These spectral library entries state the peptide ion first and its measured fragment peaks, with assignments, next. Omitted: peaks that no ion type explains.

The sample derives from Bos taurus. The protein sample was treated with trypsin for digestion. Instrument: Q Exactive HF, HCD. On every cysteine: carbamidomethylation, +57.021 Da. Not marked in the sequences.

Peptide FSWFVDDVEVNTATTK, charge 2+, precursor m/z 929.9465
147.112/4 "y1"
159.092/100 "imm. W"
207.113/4 "a2"
217.098/2 "b2-H2O"
219.148/4 "internal FV-CO"
235.107/5 "b2"
246.124/4 "internal SW-CO"
247.143/5 "internal FV"
248.161/7 "y2"
256.106/4 "internal SW-H2O"
274.118/10 "internal SW"
306.160/18 "internal WF-CO"
334.153/18 "internal WF"
349.209/12 "y3"
393.191/3 "a3"
403.176/53 "b3-H2O"
420.244/7 "y4"
421.187/35 "b3"
429.194/2 "internal VDDV"
433.220/4 "internal WFV"
459.174/2 "internal DDVE"
521.296/10 "y5"
540.261/15 "a4"
548.248/2 "internal WFVD"
550.240/9 "b4-H2O"
568.251/10 "b4"
635.337/22 "y6"
639.327/4 "a5"
649.313/5 "b5-H2O"
667.320/4 "b5"
734.405/18 "y7"
845.433/3 "y8-H2O"
863.444/28 "y8"
897.371/3 "b7"
945.482/2 "y9-NH3"
962.515/14 "y9"
1077.539/19 "y10"
1174.543/4 "y11-H2O"
1192.568/62 "y11"
1273.615/3 "y12-H2O"
1274.604/3 "y12-NH3"
1291.635/47 "y12"
1420.688/3 "y13-H2O"
1438.699/23 "y13"
Conf.: near certain, 99%